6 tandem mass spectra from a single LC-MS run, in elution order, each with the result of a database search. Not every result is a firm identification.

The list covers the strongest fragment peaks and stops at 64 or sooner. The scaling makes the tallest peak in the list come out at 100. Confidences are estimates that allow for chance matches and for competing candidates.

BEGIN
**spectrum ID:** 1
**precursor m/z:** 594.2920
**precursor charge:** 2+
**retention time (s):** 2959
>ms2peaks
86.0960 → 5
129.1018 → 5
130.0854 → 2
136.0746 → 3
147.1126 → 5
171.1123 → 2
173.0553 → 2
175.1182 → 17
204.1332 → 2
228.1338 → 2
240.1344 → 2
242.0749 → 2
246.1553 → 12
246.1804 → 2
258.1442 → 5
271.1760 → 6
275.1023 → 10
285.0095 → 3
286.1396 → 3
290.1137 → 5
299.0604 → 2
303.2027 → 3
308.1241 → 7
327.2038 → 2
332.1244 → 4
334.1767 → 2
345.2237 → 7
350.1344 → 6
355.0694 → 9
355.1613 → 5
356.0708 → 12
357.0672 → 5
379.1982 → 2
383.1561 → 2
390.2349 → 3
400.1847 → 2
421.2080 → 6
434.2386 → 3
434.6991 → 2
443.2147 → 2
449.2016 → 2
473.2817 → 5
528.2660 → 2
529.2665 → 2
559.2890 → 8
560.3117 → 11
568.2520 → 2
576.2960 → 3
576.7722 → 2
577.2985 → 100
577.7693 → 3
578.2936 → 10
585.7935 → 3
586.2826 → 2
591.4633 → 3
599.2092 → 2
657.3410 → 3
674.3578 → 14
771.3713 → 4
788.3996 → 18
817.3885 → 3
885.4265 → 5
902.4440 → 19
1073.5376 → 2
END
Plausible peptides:
1) N(deam)GLNNNSQVAR [strong]
Explained intensity: 32%
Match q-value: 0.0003
Peaks accounted for: 175.1182: y1; 246.1553: y2; 345.2237: y3; 473.2817: y4; 560.3117: y5; 674.3578: y6; 788.3996: y7; 902.4440: y8; 173.0553: b2; 286.1396: b3; 400.1847: b4; 771.3713: y7-NH3; 443.2147: y8-NH3^2; 528.2660: y10-NH3^2; 383.1561: b4-NH3; 258.1442: a3; 86.0960: immonium L/I

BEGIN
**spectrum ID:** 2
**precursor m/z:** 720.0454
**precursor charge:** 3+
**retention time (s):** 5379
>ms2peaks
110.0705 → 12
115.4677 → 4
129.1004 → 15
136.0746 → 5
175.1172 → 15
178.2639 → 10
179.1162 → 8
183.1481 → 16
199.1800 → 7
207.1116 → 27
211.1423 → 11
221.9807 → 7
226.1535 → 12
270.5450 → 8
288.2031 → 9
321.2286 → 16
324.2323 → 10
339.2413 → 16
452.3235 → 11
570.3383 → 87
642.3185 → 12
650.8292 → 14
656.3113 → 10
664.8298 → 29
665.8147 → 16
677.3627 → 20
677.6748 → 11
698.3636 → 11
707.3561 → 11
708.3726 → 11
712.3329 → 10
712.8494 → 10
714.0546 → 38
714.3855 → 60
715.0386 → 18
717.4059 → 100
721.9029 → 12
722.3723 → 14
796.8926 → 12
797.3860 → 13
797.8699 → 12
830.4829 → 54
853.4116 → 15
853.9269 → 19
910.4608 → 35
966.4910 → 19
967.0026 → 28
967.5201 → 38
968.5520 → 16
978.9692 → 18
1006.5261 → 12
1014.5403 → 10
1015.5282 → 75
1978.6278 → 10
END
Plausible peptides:
1) KPILISAAEEDHIFPANLR plus an aluminium ion in place of three protons (+23.958 Da), site not determined [strong]
Peaks accounted for: 175.1172: y1; 288.2031: y2; 570.3383: y5; 717.4059: y6; 830.4829: y7; 910.4608: y16^2; 967.0026: y17^2; 1015.5282: y18^2; 226.1535: b2; 339.2413: b3; 452.3235: b4; 664.8298: b12^2; 1006.5261: y18-H2O^2; 321.2286: b3-H2O; 656.3113: b12-NH3^2; 712.8494: b13-NH3^2; 714.0546: prec-H2O^3; 110.0705: immonium H; 714.3855: prec-H2O^3+i

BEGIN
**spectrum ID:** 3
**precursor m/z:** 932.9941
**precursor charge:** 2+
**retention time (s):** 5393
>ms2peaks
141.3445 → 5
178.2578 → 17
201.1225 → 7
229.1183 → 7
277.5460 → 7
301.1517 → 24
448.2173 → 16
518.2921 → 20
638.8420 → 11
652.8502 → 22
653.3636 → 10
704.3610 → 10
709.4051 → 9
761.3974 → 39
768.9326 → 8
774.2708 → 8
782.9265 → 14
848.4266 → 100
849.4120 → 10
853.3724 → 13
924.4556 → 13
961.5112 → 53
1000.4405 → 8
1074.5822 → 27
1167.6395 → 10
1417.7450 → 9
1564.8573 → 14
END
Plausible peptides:
1) KPILISAAEEDHIFPAN [strong]
Explained intensity: 28%
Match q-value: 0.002
Peaks accounted for: 301.1517: y3; 448.2173: y4; 1167.6395: b11; 652.8502: b12^2; 1417.7450: b13; 709.4051: b13^2; 1564.8573: b14; 782.9265: b14^2; 518.2921: b10-NH3^2

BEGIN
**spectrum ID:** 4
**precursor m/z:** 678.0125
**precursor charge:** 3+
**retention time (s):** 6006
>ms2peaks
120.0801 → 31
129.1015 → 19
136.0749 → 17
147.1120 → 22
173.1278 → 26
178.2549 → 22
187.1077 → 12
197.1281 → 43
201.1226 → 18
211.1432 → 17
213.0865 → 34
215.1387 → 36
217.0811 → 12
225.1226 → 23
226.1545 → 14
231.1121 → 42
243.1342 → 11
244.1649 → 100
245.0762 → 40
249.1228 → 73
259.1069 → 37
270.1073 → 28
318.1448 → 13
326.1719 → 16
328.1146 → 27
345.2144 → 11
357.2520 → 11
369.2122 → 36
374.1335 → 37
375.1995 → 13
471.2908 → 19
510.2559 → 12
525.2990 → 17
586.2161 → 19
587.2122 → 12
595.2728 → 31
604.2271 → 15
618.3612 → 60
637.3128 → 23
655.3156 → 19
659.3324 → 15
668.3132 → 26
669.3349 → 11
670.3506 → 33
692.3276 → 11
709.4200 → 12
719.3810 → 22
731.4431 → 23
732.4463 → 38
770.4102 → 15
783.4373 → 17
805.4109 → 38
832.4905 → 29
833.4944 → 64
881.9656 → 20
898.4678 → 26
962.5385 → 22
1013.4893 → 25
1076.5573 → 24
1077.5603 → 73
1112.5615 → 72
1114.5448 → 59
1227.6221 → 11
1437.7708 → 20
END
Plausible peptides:
1) GPDPDIPLITDN(deam)LSGIEHK [very strong]
Explained intensity: 24%
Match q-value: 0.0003
Peaks accounted for: 147.1120: y1; 670.3506: y6; 783.4373: y7; 898.4678: y8; 1013.4893: y9; 1114.5448: y10; 1227.6221: y11; 1437.7708: y13; 719.3810: y13^2; 881.9656: y16^2; 270.1073: b3; 595.2728: b6; 692.3276: b7; 805.4109: b8; 129.1015: y1-H2O; 326.1719: int. PDI; 328.1146: int. DPD

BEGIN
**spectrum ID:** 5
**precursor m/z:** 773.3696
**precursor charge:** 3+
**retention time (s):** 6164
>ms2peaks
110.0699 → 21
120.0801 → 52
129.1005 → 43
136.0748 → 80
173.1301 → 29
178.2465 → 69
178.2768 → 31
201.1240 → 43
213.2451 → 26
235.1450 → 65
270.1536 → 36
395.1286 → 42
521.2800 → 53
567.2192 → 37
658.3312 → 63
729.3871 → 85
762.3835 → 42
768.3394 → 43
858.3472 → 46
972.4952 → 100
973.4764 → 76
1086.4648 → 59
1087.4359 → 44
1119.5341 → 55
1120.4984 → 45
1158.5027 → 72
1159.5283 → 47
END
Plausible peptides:
1) (fo)-DNHATYQLDLFSGVAHGFAAR [very weak]
Peaks accounted for: 521.2800: y5; 658.3312: y6; 729.3871: y7; 972.4952: y10; 395.1286: b3; 567.2192: b5; 858.3472: b7; 1086.4648: b9; 110.0699: immonium H; 120.0801: immonium F; 136.0748: immonium Y

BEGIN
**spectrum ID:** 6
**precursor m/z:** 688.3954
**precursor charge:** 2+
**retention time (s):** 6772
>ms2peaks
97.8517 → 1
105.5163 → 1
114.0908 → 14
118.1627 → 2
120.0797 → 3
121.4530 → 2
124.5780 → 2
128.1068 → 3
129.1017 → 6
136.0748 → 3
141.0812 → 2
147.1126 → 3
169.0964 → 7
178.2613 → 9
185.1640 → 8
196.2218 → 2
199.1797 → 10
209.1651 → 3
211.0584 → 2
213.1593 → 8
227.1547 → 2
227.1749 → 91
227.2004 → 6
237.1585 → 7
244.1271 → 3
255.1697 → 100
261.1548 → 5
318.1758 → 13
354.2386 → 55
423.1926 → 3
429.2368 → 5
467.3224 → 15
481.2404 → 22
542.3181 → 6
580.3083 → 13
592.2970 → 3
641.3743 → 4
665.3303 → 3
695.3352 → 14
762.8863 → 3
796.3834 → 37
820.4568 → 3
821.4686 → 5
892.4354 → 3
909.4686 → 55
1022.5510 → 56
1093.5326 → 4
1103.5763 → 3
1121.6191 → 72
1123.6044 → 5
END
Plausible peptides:
1) (ac)-VIVILTDVYGNK [moderate]
Peaks accounted for: 147.1126: y1; 261.1548: y2; 318.1758: y3; 481.2404: y4; 580.3083: y5; 695.3352: y6; 796.3834: y7; 909.4686: y8; 1022.5510: y9; 1121.6191: y10; 255.1697: b2; 354.2386: b3; 467.3224: b4; 129.1017: y1-H2O; 244.1271: y2-NH3; 892.4354: y8-NH3; 237.1585: b2-H2O; 114.0908: a1; 227.1749: a2; 185.1640: int. IV-CO; 213.1593: int. IV; 429.2368: int. LTDV; 136.0748: immonium Y

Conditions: Recorded for this sample: organism: Saccharomyces cerevisiae. Proteolysis: trypsin. Fragmentation used: HCD.